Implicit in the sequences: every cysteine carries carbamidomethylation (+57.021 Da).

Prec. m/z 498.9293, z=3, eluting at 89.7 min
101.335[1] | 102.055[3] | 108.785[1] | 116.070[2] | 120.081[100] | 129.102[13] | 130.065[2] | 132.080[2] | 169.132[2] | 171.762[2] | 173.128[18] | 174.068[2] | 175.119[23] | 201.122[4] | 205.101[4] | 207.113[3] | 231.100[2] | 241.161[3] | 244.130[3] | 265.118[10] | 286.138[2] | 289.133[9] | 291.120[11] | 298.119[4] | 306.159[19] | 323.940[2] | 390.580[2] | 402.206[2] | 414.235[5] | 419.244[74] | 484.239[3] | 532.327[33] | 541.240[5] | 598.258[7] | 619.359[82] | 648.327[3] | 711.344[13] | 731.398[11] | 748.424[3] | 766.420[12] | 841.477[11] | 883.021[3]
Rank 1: EWKDGLFSILMR
Certainty: firm, 99%
Chemical formula: C69H107N17O18S | Calculated monoisotopic mass: 1493.7701 Da | Bond coverage: 6 of 11 | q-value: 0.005 | Protein match: Male fertility factor kl5 (kl-5, Q5LJN5)
Fragment annotation: a1+ (102.055); F immonium (120.081); int(SI-CO) (173.128); y1+ (175.119); int(SI) (201.122); int(KD) (244.130); int(DGL) (286.138); y2-NH3+ (289.133); b2-H2O+ (298.119); y2+ (306.159); int(KDGL) (414.235); y3+ (419.244); y4+ (532.327); b4-H2O+ (541.240); b5-H2O+ (598.258); y5+ (619.359); b6-H2O+ (711.344); y6-H2O+ (748.424); y6+ (766.420)

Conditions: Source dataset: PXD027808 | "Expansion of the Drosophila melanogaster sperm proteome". The sample was prepared from Drosophila melanogaster. Conditions of this sample: strain: w1118; material: sperm from seminal vesicles; time: 7 days old; medium: cornmeal medium. Proteins were cut into peptides with trypsin. Run on Q Exactive.